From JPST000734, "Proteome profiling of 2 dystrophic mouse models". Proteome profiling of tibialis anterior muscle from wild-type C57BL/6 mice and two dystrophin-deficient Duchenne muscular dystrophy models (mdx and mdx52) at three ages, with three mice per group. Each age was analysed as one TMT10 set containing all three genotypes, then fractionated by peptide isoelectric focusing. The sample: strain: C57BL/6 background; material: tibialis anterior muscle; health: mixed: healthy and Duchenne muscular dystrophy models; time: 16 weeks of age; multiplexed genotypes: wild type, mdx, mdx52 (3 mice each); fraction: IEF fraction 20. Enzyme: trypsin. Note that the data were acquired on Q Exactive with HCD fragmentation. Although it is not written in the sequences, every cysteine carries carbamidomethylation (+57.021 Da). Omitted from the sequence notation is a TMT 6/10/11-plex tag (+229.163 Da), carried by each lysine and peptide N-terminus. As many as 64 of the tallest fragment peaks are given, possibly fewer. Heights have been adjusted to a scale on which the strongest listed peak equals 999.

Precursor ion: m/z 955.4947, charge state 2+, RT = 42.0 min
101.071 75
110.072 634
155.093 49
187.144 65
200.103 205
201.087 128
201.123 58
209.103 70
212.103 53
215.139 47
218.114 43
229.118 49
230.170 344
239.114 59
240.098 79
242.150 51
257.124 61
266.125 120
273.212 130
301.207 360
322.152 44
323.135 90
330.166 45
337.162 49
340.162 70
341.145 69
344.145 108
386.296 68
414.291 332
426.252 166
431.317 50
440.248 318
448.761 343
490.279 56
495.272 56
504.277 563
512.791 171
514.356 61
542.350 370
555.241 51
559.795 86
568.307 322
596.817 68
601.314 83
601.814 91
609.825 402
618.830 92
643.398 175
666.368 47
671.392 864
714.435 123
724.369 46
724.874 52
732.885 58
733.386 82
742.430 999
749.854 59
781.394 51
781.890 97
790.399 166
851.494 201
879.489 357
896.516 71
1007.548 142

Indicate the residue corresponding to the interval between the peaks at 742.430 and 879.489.
The distance between the peaks is 137.059, which fits the residue mass of histidine (H), 137.059.

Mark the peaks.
[(218.114, "y2"), (301.207, "b1"), (414.291, "b2"), (542.350, "b3"), (671.392, "b4"), (742.430, "b5"), (879.489, "b6"), (1007.548, "b7"), (504.277, "b7 2+"), (568.307, "b8 2+"), (618.830, "b9 2+"), (732.885, "b11 2+"), (790.399, "b12 2+"), (200.103, "y2-H2O"), (201.087, "y2-NH3"), (495.272, "b7-H2O 2+"), (559.795, "b8-NH3 2+"), (609.825, "b9-H2O 2+"), (666.368, "b10-H2O 2+"), (724.369, "b11-NH3 2+"), (781.394, "b12-H2O 2+"), (781.890, "b12-NH3 2+"), (273.212, "a1"), (386.296, "a2"), (514.356, "a3"), (643.398, "a4"), (714.435, "a5"), (851.494, "a6"), (187.144, "internal TL-CO"), (201.123, "internal LD-CO"), (209.103, "internal AH"), (215.139, "internal TL"), (229.118, "internal LD"), (242.150, "internal LQ"), (257.124, "internal QQ"), (266.125, "internal HQ"), (330.166, "internal TLD"), (337.162, "internal AHQ"), (344.145, "internal LDD"), (101.071, "imm Q"), (110.072, "imm H"), (230.170, "intact tag"), (724.874, "b11-NH3 2+ iso1"), (733.386, "b11 2+ iso1")]

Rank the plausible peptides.
ALQEAHQQTLDDLQA
Confidence in the match: 99%
Other possibilities: none found

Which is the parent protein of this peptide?
Myosin-2 (Myh2, G3UW82), residues 1005 to 1019 (other genes whose proteins hold it: 4).

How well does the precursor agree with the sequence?
The calculated value is m/z 955.4945, and the resulting error is +0.2 ppm.

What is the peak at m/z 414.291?
For m/z 414.291, the assignment is b2: the first 2 residues (AL), charge 1+.